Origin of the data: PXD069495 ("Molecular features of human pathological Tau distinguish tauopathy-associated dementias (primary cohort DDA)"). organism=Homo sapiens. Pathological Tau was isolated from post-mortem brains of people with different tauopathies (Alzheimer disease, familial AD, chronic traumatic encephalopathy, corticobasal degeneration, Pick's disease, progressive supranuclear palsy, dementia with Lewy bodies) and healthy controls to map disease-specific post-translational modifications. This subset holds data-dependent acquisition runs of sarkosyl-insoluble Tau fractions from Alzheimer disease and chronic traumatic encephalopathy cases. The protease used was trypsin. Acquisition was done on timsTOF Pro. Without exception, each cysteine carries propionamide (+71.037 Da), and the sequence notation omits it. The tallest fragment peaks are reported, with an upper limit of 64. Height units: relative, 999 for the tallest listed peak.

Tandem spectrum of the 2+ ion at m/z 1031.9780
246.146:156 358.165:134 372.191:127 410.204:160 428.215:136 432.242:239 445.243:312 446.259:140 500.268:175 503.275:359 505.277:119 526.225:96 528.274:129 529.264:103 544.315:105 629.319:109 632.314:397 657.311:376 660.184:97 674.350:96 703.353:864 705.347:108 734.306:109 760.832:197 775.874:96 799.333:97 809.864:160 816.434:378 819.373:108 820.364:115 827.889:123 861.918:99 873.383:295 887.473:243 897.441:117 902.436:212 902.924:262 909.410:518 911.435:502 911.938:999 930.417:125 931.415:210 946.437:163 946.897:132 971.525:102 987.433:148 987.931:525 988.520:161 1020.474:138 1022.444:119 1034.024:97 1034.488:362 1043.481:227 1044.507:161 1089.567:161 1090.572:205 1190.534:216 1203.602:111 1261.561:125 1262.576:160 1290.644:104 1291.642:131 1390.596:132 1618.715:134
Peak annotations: 246.146 is y2 | 445.243 is y4 | 544.315 is y5 | 1020.474 is y9 | 528.274 is b5 | 657.311 is b6 | 873.383 is b8 | 930.417 is b9 | 1043.481 is b10 | 1190.534 is b11 | 1261.561 is b12 | 1390.596 is b13 | 1618.715 is b15 | 428.215 is y4-NH3 | 629.319 is a6
Candidates, best first:
1) VAEDLESEGLM[+15.9949]AEEVQAVQ (99%)
Molecular formula: C85H139N21O36S; Precursor mass error: +0.1 ppm; Matched intensity: 20%; From protein: Spectrin alpha chain, non-erythrocytic 1 (SPTAN1, Q13813); Position in protein: 1153-1171; Precursor neutral mass: 2061.941 Da